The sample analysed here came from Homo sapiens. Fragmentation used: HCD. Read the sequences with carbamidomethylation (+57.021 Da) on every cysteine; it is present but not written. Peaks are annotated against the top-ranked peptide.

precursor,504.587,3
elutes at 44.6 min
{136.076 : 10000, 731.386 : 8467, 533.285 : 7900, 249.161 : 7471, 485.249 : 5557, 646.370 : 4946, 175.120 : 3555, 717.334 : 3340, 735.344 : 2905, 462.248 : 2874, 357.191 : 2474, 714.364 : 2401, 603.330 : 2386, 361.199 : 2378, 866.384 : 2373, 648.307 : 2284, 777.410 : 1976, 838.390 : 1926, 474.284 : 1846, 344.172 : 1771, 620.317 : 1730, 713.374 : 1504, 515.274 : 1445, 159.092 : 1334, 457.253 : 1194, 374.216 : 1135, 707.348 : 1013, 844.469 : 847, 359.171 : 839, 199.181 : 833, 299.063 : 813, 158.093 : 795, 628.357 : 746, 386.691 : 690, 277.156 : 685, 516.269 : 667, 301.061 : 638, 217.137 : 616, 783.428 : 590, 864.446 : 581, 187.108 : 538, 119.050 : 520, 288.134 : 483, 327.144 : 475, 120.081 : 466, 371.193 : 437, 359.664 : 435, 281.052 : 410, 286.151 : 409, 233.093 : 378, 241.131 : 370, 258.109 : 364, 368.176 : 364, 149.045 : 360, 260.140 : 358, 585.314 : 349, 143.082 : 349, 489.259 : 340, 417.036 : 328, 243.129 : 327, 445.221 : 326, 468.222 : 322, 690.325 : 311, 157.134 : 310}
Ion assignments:
y_1: 175.120
y_2: 361.199
y_3: 462.248
y_4: 533.285
y_5: 646.370
y_6: 777.410
y_7: 864.446
b_2: 286.151
b_3: 357.191
b_4: 485.249
b_4++: 243.129
b_5: 648.307
b_6: 735.344
b_6++: 368.176
b_7: 866.384
y_1-NH3: 158.093
y_2-NH3: 344.172
y_3-NH3: 445.221
y_4-H2O: 515.274
y_5-H2O: 628.357
b_4-NH3: 468.222
b_6-H2O: 717.334
b_6-H2O++: 359.171
b_6-NH3++: 359.664
a_4: 457.253
a_5: 620.317
a_6: 707.348
a_7: 838.390
int TW-CO: 260.140
int TW: 288.134
imm. Y: 136.076
imm. W: 159.092
Match: REAQYSMLATWR
Conf.: very high
Elemental formula: C66H102N20O19S
Explained intensity: 65%
Bond coverage: 10 of 11
Neutral mass: 1510.739 Da
Order not fixed by the main ion series: R1-E2